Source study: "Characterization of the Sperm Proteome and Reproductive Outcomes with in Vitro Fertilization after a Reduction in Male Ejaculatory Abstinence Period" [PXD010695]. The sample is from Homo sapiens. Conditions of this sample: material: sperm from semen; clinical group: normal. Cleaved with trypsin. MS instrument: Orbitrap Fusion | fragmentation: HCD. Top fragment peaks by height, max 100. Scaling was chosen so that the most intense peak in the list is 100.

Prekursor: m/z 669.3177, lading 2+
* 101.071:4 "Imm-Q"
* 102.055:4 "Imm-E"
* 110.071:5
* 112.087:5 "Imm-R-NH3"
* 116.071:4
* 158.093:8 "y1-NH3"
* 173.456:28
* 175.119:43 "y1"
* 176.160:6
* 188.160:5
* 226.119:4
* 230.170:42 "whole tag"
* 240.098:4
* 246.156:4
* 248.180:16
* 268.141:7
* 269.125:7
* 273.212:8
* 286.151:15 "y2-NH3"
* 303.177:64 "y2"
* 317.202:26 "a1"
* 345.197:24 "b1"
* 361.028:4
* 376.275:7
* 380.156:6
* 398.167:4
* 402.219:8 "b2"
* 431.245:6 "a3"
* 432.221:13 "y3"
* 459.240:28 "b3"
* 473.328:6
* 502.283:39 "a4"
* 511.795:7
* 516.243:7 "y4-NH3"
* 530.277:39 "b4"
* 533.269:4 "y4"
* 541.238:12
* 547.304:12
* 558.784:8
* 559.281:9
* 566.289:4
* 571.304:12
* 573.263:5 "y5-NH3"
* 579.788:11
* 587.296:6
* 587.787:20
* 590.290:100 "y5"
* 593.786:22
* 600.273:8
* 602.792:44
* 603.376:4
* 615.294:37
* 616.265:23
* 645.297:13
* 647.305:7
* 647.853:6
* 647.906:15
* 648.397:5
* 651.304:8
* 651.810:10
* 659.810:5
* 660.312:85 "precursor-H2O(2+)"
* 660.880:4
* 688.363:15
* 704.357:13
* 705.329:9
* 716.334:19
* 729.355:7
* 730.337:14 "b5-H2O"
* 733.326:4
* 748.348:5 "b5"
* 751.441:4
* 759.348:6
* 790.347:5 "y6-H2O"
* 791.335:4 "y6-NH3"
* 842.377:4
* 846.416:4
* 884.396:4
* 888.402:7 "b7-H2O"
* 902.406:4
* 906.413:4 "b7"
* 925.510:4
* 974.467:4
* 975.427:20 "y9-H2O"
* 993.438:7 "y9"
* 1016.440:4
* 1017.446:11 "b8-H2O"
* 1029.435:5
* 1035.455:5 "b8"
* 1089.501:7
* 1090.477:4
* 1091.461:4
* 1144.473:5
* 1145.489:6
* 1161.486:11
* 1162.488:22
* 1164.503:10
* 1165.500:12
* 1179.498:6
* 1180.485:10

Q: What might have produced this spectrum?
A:
1) [TMT6plex]-DGGAW[Dioxidation]GTEQR [0.90]

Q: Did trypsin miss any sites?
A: No missed sites.

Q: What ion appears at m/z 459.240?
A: Assignment for m/z 459.240: b3, i.e. the first 3 residues (DGG), charge 1+.

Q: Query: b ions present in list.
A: b1, b2, b3, b4, b5, b7 and b8.

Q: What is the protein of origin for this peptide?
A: Galectin-1 (LGALS1, P09382), residues 65 to 74.